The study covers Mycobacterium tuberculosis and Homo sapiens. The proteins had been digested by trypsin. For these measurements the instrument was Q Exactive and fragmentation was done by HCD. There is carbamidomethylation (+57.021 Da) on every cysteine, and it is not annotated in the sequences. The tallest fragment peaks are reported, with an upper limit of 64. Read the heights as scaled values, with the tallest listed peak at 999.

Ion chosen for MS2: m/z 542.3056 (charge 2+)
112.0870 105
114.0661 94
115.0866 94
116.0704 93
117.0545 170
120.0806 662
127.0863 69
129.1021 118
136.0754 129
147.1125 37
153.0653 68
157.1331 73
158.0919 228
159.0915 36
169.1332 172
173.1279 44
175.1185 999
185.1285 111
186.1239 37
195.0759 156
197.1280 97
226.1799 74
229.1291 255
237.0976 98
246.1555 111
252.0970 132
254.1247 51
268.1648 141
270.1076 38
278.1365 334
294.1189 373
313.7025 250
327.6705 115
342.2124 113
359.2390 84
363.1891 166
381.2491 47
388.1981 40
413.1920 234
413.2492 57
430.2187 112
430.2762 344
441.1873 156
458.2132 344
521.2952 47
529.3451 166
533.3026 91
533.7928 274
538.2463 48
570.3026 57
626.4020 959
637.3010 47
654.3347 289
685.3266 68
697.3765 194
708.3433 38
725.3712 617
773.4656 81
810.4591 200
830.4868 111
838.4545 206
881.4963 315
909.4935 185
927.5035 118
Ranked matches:
* RN[-17.0265]GFPVALAR, probability 0.70
Measured neutral mass: 1082.597 Da
Peak labels: 175.1185 y1; 246.1555 y2; 359.2390 y3; 430.2762 y4; 529.3451 y5; 626.4020 y6; 313.7025 y6^2+; 773.4656 y7; 830.4868 y8; 927.5035 y9; 254.1247 b2; 458.2132 b4; 278.1365 b5^2+; 654.3347 b6; 327.6705 b6^2+; 725.3712 b7; 363.1891 b7^2+; 838.4545 b8; 909.4935 b9; 158.0919 y1-NH3; 229.1291 y2-NH3; 342.2124 y3-NH3; 413.2492 y4-NH3; 237.0976 b2-NH3; 294.1189 b3-NH3; 441.1873 b4-NH3; 708.3433 b7-NH3; 430.2187 a4; 697.3765 a7; 810.4591 a8; 881.4963 a9; 533.3026 precursor-H2O^2+; 533.7928 precursor-NH3^2+; 157.1331 internal AL-CO; 169.1332 internal PV-CO; 185.1285 internal AL; 197.1280 internal PV; 268.1648 internal PVA; 381.2491 internal PVAL; 112.0870 immonium R-NH3; 120.0806 immonium F